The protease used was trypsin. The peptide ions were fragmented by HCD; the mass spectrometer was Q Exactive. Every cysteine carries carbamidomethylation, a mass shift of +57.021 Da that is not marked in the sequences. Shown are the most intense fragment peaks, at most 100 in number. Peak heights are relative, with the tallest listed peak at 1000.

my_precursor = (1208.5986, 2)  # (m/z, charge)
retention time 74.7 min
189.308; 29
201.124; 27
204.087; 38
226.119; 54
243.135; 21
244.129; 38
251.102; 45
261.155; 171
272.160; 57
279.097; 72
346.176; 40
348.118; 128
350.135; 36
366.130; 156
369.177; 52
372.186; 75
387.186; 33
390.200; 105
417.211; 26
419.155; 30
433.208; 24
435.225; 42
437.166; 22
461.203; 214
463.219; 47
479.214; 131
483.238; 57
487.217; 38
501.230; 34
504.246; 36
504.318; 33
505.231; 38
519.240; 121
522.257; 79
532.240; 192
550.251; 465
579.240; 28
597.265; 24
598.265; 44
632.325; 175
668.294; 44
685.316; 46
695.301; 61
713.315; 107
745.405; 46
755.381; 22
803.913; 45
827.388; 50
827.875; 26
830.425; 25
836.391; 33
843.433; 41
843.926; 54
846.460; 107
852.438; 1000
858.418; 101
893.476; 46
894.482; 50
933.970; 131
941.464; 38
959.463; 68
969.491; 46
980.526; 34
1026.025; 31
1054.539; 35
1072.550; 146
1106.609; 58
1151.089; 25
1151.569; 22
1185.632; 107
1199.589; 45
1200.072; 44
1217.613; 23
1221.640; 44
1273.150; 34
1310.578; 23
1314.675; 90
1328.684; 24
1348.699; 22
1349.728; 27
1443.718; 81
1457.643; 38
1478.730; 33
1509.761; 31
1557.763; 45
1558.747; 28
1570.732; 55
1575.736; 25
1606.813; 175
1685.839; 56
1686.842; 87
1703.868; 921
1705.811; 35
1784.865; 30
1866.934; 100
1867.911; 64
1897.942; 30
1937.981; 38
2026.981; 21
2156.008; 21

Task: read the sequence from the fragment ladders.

The precursor, m/z 1208.5986 with charge state 2+, has neutral mass 2415.183 Da.

The y-ion series, read from the C-terminus, with a start of 19.018 (water plus a proton):
y2 261.155: +242.137 = a gap consistent with E + L/I, or K + N
y3 390.200: +129.045 = E
y4 519.240: +129.040 = E
y5 632.325: +113.085 = L/I
y6 745.405: +113.080 = L/I
y7 846.460: +101.055 = T
y9 1106.609: +260.149 = a gap consistent with F + L/I
y10 1221.640: +115.031 = D
y11 1349.728: +128.088 = K
y12 1509.761: +160.033 = C(+57.02)
y13 1606.813: +97.052 = P
y14 1703.868: +97.055 = P
y15 1866.934: +163.066 = Y
y16 1937.981: +71.047 = A
Intact peptide (MH+) less the final y ion: 478.21 = a stretch of undetermined residues

Reading from the N-terminal end, the b series starts at a proton (1.007):
b2 279.097: +278.090 = a gap consistent with D + Y, or F + M, or M + M(+15.99)
b3 366.130: +87.033 = S
b4 479.214: +113.084 = L/I
b5 550.251: +71.037 = A
b6 713.315: +163.064 = Y
b(n) 1310.578: +597.263 = a stretch of undetermined residues
b(n) 1457.643: +147.065 = F
b(n) 1570.732: +113.089 = L/I
b(n) 1784.865: +214.133 = a gap consistent with L/I + T
b(n) 1897.942: +113.077 = L/I
b(n) 2026.981: +129.039 = E
b(n) 2156.008: +129.027 = E
Spacing between the final b ion and MH+ minus water: 242.17 = a stretch of undetermined residues

The steps fix [278.090 Da]SLAYPPCKDFLTLLEE[242.137 Da], where a mass stands for residues that they leave open. L stands for leucine or isoleucine, which have the same mass.

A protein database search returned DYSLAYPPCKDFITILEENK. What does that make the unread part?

278.090: DY, 278.090 by calculation
242.137: NK, 242.138 by calculation
Its calculated mass is 2415.167 Da, and the precursor gives 2415.183.

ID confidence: 0.90
Labelled peaks:
852.438: y14++
1703.868: y14
550.251: b5
461.203: b4-H2O
532.240: b5-H2O
1606.813: y13
632.325: y5
261.155: y2
366.130: b3
933.970: y15++
479.214: b4
348.118: b3-H2O
519.240: y4
713.315: b6
846.460: y7
390.200: y3
1866.934: y15
1686.842: y14-NH3
522.257: a5
372.186: y3-H2O
279.097: b2
695.301: b6-H2O
1106.609: y9
483.238: internal-PPCK
272.160: internal-SLA
1685.839: y14-H2O
1570.732: b13
843.926: y14-NH3++
827.388: b14-H2O++
685.316: a6
969.491: y16++
745.405: y6
251.102: a2
803.913: y13++
1199.589: precursor-H2O++
598.265: internal-PPCKD
1221.640: y10
1200.072: precursor-NH3++
435.225: internal-YSLA
843.433: y14-H2O++
244.129: y2-NH3
1457.643: b12
1937.981: y16
501.230: y4-H2O
836.391: b14++
1509.761: y12
1026.025: y17++
1784.865: b15
1897.942: b16
201.124: internal-SL
1349.728: y11
827.875: b14-NH3++
1151.089: y19++
1310.578: b11
755.381: y12++
243.135: internal-LE
2026.981: b17
2156.008: b18